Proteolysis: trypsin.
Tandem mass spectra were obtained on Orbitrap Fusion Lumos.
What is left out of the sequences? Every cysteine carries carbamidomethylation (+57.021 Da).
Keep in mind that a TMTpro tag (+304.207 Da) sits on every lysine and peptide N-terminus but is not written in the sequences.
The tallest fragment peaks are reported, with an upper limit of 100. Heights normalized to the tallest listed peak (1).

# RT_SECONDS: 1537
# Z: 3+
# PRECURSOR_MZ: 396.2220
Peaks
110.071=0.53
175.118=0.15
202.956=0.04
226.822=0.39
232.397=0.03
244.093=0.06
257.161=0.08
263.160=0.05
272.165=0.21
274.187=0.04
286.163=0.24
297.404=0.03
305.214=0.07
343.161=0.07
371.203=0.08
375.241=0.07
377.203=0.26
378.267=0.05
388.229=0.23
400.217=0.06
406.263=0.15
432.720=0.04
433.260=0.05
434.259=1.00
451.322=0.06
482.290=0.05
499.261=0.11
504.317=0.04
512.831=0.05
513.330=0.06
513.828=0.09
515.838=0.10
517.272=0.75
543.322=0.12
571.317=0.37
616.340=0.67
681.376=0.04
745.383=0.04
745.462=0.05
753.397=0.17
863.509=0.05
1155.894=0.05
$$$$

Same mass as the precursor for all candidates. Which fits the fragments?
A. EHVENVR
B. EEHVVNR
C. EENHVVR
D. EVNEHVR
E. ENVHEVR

Select A (EHVENVR). b and y ions matched: 11 for A, 6 for B, 5 for C, 5 for D and 5 for E.

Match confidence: confident
Identified fragments:
ion	m/z
imm. H	110.07
y1	175.12
internal-EN	244.09
y2-17	257.16
y2	274.19
b2^2	286.16
tag ion	305.21
internal-VEN	343.16
y3-17	371.20
y6^2	377.20
y3	388.23
b4^2	400.22
a1	406.26
b1	434.26
y4-18	499.26
y4	517.27
a2	543.32
b2	571.32
y5	616.34
y6	753.40